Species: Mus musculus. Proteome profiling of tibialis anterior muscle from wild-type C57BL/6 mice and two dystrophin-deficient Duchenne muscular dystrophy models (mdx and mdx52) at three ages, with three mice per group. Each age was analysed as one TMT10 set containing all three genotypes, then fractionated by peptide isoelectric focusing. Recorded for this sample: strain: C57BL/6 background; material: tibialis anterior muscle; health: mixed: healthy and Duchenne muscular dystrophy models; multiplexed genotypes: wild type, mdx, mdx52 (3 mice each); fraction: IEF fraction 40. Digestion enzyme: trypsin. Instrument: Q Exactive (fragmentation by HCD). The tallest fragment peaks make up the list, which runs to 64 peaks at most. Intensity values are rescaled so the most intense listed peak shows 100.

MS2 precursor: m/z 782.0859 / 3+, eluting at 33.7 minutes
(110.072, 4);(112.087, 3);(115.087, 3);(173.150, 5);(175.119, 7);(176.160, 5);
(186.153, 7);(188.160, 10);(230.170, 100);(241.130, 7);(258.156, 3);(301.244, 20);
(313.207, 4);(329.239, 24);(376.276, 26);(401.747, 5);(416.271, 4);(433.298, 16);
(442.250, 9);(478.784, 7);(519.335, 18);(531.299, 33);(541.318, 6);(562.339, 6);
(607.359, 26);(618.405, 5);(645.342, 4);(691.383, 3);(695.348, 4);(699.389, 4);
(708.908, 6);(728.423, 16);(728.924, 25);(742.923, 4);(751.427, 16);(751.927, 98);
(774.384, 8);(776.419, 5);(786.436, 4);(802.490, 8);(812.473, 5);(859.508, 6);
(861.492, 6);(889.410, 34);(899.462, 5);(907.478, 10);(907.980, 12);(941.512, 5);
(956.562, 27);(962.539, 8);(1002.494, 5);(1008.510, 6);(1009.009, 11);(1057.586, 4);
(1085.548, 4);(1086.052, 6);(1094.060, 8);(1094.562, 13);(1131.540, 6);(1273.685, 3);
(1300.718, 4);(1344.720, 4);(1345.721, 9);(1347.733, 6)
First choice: (tmt)-VSDNEDLETRPGPSVE(me)K(tmt)
How sure: 90%
Calculated mass: 2343.2324 Da
Bond coverage: 14 of 16
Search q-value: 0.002
Protein: Cardiomyopathy-associated protein 5 (Cmya5, Q70KF4)
Position in protein: 1993-2009
Taxon: Mus musculus
Precursor neutral mass: 2343.236 Da
Residues the ladder does not order: T9-R10, P13-S14
Peak labels: 112.087 (imm R-NH3), 230.170 (tag ion), 301.244 (a1), 329.239 (b1), 376.276 (y1), 401.747 (y5²⁺), 416.271 (b2), 478.784 (y7²⁺), 519.335 (y2), 531.299 (b3), 607.359 (y9²⁺), 618.405 (y3), 645.342 (b4), 728.423 (y11²⁺), 728.924 (y11²⁺ iso1), 774.384 (b5), 802.490 (y5), 859.508 (y6), 889.410 (b6), 907.478 (y14²⁺), 907.980 (y14²⁺ iso1), 956.562 (y7), 1002.494 (b7), 1008.510 (y16²⁺), 1009.009 (y16²⁺ iso1), 1131.540 (b8)